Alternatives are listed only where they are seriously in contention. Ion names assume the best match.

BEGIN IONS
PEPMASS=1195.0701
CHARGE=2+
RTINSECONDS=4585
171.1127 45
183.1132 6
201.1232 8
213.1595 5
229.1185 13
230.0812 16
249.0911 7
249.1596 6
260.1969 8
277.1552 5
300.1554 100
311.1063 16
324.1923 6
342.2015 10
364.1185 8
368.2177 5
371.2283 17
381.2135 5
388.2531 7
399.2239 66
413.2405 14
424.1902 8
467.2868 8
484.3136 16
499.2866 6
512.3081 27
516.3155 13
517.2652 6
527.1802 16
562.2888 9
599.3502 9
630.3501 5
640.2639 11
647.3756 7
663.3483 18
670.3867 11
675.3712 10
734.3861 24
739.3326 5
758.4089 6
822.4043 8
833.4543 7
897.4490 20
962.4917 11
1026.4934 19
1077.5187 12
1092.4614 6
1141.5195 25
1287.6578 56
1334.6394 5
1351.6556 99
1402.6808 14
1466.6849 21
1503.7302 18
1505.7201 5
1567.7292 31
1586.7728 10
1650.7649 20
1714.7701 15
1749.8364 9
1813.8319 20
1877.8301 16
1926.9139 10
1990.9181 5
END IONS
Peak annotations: b2 (171.1127) | int. EV-CO (201.1232) | int. VL (213.1595) | int. EV (229.1185) | int. M(+15.99)T (249.0911) | int. LY-CO (249.1596) | y2 (260.1969) | int. LY (277.1552) | b3 (300.1554) | int. YM(+15.99) (311.1063) | int. IEV-H2O (324.1923) | int. IEV (342.2015) | int. M(+15.99)TD (364.1185) | y3-NH3 (371.2283) | b4-H2O (381.2135) | y3 (388.2531) | b4 (399.2239) | int. LYM(+15.99) (424.1902) | a5 (484.3136) | y4-NH3 (499.2866) | b5 (512.3081) | y4 (516.3155) | int. YM(+15.99)TD (527.1802) | y5-CH4SO (599.3502) | a6 (647.3756) | y5 (663.3483) | y6-CH4SO (670.3867) | b6 (675.3712) | y6 (734.3861) | b7-CH4SO (758.4089) | b7 (822.4043) | y7-CH4SO (833.4543) | y7 (897.4490) | y8-CH4SO (962.4917) | y8 (1026.4934) | y9-CH4SO (1077.5187) | y9 (1141.5195) | y11-CH4SO (1287.6578) | y11-NH3 (1334.6394) | y11 (1351.6556) | y12-CH4SO (1402.6808) | y12 (1466.6849) | y13-CH4SO (1503.7302) | y13 (1567.7292) | y14-CH4SO (1650.7649) | y14 (1714.7701) | y15-CH4SO (1813.8319) | y15 (1877.8301) | y16-CH4SO (1926.9139) | y16 (1990.9181)
Proposed peptide: GIEVLYM(+15.99)TDPIDEYAM(+15.99)QQLK
Probability correct: 0.99
Close rivals: n/a
Modifications: oxidation on M7 and oxidation on M16
Elemental formula: C105H165N23O36S2
Theoretical neutral mass: 2388.1229 Da
Neutral mass: 2388.126 Da
Residues whose order the peaks leave open: G1-I2, P10-I11, L19-K20

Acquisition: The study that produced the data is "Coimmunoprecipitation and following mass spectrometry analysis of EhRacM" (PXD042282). Sampled organism(s): Entamoeba histolytica HM-1:IMSS. Sample conditions: strain: HM-1:IMSS; material: trophozoites; genotype: HA-EhRacM overexpression; treatment: DSP crosslinking; medium: BIS medium; extract: anti-HA co-immunoprecipitation eluate. The enzyme used for digestion was trypsin. Instrument for these spectra: Orbitrap Fusion Lumos.